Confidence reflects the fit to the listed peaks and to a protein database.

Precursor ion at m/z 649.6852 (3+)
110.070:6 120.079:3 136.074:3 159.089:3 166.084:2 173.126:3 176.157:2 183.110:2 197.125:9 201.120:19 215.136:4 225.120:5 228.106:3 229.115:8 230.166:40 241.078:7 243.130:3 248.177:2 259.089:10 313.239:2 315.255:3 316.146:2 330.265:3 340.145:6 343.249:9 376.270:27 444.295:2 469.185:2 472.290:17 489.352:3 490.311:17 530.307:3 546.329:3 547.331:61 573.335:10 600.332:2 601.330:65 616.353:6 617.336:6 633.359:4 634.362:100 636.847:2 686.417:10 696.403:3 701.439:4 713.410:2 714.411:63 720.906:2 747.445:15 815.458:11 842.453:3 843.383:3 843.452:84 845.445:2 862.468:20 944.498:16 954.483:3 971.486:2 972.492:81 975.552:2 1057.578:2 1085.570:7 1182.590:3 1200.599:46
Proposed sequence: [+229.1629]-LEELEEIDISGNK[+229.1629]
ID confidence: 99%
Modified residues: a TMT 6/10/11-plex tag on the N-terminus and a TMT 6/10/11-plex tag on K13
Formula: C79[13C]8H145N17[15N]2O30
Mass error: -14.2 ppm
Cleavages seen: 12 of 12
Source protein: PH domain leucine-rich repeat-containing protein phosphatase 1 (Phlpp1, Q8CHE4)
Species: Mus musculus
Stretches of unproven order: none
Ion assignments:
110.070 6 ?
120.079 3 ?
136.074 3 ?
159.089 3 ?
166.084 2 ?
173.126 3 IS-28 internal
176.157 2 ?
183.110 2 IS-18 internal
197.125 9 ?
201.120 19 IS internal
215.136 4 EL-28 internal
225.120 5 EL-18 internal
228.106 3 ?
229.115 8 ID internal
230.166 40 tag ion
241.078 7 EE-18 internal
243.130 3 EL internal
248.177 2 ?
259.089 10 EE internal
313.239 2 ?
315.255 3 a1
316.146 2 DIS internal
330.265 3 ?
340.145 6 ?
343.249 9 b1
376.270 27 y1
444.295 2 a2
469.185 2 ?
472.290 17 b2
489.352 3 ?
490.311 17 y2
530.307 3 y3-17
546.329 3 ?
547.331 61 y3
573.335 10 a3
600.332 2 ?
601.330 65 b3
616.353 6 y4-18
617.336 6 y4-17
633.359 4 ?
634.362 100 y4
636.847 2 ?
686.417 10 a4
696.403 3 b4-18
701.439 4 ?
713.410 2 ?
714.411 63 b4
720.906 2 ?
747.445 15 y5
815.458 11 a5
842.453 3 ?
843.383 3 ?
843.452 84 b5
845.445 2 y6-17
862.468 20 y6
944.498 16 a6
954.483 3 b6-18
971.486 2 ?
972.492 81 b6
975.552 2 y7
1057.578 2 a7
1085.570 7 b7
1182.590 3 b8-18
1200.599 46 b8

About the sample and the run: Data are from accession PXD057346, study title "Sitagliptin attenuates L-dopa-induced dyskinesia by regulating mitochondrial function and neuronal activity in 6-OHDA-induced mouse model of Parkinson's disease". Derived from Mus musculus. Sample details: run type: fraction series; material: striatum; mixed conditions: vehicle + L-dopa and sitagliptin + L-dopa; fraction: fraction 09. Proteins were digested with trypsin. Instrument: Orbitrap Exploris 240 (fragmentation by HCD).